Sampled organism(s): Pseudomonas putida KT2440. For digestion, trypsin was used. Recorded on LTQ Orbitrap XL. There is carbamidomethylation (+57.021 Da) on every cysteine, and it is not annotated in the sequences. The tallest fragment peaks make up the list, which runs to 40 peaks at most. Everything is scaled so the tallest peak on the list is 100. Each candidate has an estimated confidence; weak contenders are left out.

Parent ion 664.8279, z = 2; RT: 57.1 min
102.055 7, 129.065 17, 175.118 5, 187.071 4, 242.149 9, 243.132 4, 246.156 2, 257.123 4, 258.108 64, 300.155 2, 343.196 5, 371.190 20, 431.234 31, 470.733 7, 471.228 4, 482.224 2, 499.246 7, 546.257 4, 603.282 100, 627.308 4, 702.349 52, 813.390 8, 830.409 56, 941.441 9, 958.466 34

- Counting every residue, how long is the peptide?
  Length: 13 residues.

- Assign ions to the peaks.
  603.282: y6+
258.108: b3+
830.409: y8+
702.349: y7+
958.466: y9+
431.234: y4+
371.190: b4+
129.065: b2+
941.441: y9-NH3+
242.149: int(LQ)
813.390: y8-NH3+
470.733: y9-H2O++
499.246: b5+
102.055: Imm-E
343.196: a4+
175.118: y1+
243.132: int(EL)
187.071: int(GE)
546.257: y5+
257.123: int(QQ)
471.228: y9-NH3++
627.308: b6+
300.155: int(GEL)
482.224: b5-NH3+
246.156: y2+

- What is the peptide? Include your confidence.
  AGELQQVGDGQAR - almost certain, 99%

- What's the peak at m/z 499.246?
  What appears at m/z 499.246 is b5+, namely the first 5 residues (AGELQ), charge 1+.

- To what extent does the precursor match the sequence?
  Computed m/z 664.8313, giving -5.1 ppm error.

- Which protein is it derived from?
  Multidrug efflux RND membrane fusion protein (PP_3455, Q88HA5), residues 232 to 244.

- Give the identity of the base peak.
  The ion at m/z 603.282 is y6+, corresponding to the last 6 residues (GDGQAR), charge 1+.